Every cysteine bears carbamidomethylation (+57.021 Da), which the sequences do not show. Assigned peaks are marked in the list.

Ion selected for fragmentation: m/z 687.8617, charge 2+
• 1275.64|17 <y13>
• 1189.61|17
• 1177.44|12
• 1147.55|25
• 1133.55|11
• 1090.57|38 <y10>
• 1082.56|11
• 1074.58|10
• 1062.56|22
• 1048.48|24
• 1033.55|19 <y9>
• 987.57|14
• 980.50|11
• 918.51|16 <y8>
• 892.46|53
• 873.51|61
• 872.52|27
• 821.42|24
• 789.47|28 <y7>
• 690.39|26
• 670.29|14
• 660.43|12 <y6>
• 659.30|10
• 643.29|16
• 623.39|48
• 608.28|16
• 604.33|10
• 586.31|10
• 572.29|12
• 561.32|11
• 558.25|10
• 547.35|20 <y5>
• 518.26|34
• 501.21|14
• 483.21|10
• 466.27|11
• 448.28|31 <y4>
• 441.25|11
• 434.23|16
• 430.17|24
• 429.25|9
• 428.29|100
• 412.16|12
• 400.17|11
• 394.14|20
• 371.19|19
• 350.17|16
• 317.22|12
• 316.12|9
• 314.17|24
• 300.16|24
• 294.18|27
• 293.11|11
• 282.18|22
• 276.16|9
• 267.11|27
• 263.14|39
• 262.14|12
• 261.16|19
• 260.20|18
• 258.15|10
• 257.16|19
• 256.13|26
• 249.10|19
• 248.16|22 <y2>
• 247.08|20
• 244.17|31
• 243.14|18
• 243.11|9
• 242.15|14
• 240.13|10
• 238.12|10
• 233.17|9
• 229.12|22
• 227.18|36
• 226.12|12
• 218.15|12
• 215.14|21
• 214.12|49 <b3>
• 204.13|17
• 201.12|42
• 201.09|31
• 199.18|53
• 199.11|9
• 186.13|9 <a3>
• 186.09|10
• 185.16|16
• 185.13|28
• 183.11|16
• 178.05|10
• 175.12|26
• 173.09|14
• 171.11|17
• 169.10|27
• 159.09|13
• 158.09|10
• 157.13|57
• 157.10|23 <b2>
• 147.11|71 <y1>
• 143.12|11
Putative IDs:
1) VGGAGN(+0.98)EEIVSLTK (99%)
Explained intensity: 17% | Cleavages seen: 12 of 13 | Protein: Hemocytin (P98092) | Position in protein: 310-323 | Species: Bombyx mori | Observed mass: 1373.709 Da

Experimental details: Origin (species): Bombyx mori. Sample details: material: whole animal; time: pupa, day 3 post-pupation; stage: pupa. Digestion enzyme: trypsin. Spectra from Orbitrap Exploris 480, fragmentation method HCD.